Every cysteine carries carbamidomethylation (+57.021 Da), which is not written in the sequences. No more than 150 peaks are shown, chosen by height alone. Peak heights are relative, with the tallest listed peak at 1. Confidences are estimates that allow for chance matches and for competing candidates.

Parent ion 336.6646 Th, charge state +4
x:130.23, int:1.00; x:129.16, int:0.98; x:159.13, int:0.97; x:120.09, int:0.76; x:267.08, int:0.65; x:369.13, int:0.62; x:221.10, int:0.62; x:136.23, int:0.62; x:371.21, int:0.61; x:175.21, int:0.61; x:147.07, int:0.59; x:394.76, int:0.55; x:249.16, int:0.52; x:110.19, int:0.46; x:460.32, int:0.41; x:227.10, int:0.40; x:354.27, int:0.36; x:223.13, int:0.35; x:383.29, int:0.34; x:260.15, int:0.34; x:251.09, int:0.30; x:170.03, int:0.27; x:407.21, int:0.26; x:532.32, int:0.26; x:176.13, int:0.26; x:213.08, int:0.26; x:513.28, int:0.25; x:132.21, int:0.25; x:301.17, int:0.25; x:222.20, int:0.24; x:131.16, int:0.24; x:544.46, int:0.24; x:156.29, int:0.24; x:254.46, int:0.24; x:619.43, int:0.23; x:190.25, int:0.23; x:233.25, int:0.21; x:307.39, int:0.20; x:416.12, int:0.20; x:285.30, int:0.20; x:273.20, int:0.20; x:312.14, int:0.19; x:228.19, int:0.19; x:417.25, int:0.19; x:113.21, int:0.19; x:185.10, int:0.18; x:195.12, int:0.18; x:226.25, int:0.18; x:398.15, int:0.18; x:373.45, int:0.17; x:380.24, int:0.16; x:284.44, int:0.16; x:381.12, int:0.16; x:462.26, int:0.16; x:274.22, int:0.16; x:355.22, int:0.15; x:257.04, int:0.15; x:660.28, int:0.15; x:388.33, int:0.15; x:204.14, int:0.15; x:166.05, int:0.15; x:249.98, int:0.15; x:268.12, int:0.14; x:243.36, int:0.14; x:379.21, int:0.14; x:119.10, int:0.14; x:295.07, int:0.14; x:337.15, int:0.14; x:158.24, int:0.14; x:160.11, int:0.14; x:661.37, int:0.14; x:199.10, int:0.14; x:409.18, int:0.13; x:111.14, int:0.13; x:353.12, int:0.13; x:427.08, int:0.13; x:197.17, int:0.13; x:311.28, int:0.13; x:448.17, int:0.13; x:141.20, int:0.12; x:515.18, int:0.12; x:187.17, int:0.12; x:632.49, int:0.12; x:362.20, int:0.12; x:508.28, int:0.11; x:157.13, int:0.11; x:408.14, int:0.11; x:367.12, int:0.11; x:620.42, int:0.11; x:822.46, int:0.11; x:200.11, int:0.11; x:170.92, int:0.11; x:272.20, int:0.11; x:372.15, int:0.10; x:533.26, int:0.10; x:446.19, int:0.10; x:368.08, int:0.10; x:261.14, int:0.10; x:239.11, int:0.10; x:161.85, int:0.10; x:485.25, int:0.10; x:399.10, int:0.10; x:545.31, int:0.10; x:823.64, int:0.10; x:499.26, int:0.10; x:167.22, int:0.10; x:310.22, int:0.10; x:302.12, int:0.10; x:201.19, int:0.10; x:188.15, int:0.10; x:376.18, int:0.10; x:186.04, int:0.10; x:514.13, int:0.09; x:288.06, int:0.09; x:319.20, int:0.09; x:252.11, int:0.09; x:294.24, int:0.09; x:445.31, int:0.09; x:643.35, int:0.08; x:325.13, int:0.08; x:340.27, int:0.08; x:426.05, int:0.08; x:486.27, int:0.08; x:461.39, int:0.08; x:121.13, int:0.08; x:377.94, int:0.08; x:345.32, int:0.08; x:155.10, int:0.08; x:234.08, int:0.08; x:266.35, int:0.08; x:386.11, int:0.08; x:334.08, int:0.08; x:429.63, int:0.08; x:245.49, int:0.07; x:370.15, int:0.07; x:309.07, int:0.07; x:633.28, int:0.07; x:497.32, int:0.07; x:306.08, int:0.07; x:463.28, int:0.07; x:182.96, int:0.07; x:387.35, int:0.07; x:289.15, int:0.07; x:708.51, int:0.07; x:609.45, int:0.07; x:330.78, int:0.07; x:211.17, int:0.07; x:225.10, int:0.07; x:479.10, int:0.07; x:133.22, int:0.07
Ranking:
1. GTEHPDYHFIK (0.99)
Chemical formula: C62H86N16O18
Error: -1.0 ppm
Bond coverage: 8 of 10
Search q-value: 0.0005
From protein: 50S ribosomal protein L31 (rpmE, A0A1S1P7M3)
Position in protein: 11-21
Species: Methylorubrum extorquens
Measured neutral mass: 1342.629 Da
Assigned peaks: y1-H2O at 129.16, b2 at 159.13, imm F at 120.09, imm Y at 136.23, y1 at 147.07, imm H at 110.19, y7^2 at 460.32, y5^2 at 354.27, y2 at 260.15, y3 at 407.21, y6 at 822.46, b3 at 288.06, b6^2 at 319.20

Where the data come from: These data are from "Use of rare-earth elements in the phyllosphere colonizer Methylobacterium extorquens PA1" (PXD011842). Biological source: Methylorubrum extorquens PA1. The sample: strain: PA1; material: bacterial cells. Proteolysis was carried out with trypsin. The instrument in this experiment was Orbitrap Fusion; ions were fragmented by HCD. Fragment m/z values are accurate only to about 0.5.